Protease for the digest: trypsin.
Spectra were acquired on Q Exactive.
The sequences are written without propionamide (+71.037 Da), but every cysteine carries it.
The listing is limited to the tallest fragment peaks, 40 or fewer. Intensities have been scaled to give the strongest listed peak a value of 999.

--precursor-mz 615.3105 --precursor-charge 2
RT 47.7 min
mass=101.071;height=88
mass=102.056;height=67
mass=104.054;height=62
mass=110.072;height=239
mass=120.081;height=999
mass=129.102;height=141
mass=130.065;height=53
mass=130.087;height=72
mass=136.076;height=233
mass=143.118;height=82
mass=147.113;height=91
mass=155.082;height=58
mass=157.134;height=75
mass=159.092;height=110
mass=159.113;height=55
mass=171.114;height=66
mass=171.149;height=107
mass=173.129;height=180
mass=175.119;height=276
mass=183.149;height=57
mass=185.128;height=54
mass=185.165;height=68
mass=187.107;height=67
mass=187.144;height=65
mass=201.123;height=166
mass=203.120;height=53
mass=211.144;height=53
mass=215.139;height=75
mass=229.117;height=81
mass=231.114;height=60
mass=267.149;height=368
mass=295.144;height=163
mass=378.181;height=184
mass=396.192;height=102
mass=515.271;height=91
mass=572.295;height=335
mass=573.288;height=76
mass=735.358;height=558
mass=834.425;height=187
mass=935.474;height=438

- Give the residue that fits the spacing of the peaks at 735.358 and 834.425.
  The gap amounts to 99.067; the matching residue is valine (V) at residue mass 99.068.

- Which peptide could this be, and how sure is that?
  FFTVYGPWGR
Match probability: 0.99

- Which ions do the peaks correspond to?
  120.081 = F immonium, 735.358 = y6, 935.474 = y8, 267.149 = a2, 572.295 = y5, 175.119 = y1, 136.076 = Y immonium, 834.425 = y7, 378.181 = b3-H2O, 173.129 = internal TV-CO, 201.123 = internal TV, 295.144 = b2, 159.092 = W immonium, 396.192 = b3, 515.271 = y4, 155.082 = internal GP

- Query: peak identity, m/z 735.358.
  Ion: y6. m/z: 735.358. Corresponds to the last 6 residues (YGPWGR), charge 1+.